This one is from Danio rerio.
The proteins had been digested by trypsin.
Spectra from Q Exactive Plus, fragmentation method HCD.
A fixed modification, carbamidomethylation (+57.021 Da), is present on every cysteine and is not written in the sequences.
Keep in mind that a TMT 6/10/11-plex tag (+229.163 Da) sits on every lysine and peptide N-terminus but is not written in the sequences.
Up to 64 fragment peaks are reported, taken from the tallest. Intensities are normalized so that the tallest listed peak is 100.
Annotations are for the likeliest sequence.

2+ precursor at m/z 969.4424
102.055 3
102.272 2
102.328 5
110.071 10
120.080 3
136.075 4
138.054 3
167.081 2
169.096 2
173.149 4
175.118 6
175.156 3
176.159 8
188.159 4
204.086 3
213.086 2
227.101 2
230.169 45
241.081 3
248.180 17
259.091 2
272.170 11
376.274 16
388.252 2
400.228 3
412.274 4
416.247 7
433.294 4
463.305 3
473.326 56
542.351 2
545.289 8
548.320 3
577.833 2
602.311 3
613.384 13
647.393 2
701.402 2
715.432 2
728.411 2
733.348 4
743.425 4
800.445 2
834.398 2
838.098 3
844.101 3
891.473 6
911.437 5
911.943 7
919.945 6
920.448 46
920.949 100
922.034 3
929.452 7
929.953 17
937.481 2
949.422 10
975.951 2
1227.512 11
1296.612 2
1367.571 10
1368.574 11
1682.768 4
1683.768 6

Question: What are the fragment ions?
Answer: 376.27 -> y1, 473.33 -> y2, 416.25 -> b1, 545.29 -> b2, 602.31 -> b3, 733.35 -> b4, 834.40 -> b5, 949.42 -> b6, 1227.51 -> b8, 542.35 -> y3-H3PO4, 613.38 -> y4-H3PO4, 728.41 -> y5-H3PO4, 891.47 -> y6-H3PO4, 1367.57 -> b10-H3PO4, 388.25 -> a1, 920.45 -> precursor-H3PO4++, 102.06 -> immonium E, 136.08 -> immonium Y, 230.17 -> tag ion, 920.95 -> precursor-H3PO4++ isotope, 1368.57 -> b10-H3PO4 isotope

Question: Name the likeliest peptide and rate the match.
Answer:
1) WEGMTDYDAS(ph)PK (very strong)

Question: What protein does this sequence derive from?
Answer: Thyroid hormone receptor-associated protein 3b isoform X1 (thrap3b, A0AB32TCL0), residues 231 to 242.

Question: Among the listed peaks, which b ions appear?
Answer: b1, b2, b3, b4, b5, b6 and b8.

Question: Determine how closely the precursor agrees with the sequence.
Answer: Calculated m/z 969.4415 implies an error of +1.0 ppm.

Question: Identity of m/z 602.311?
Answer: m/z 602.311 represents b3, namely the first 3 residues (WEG), charge 1+.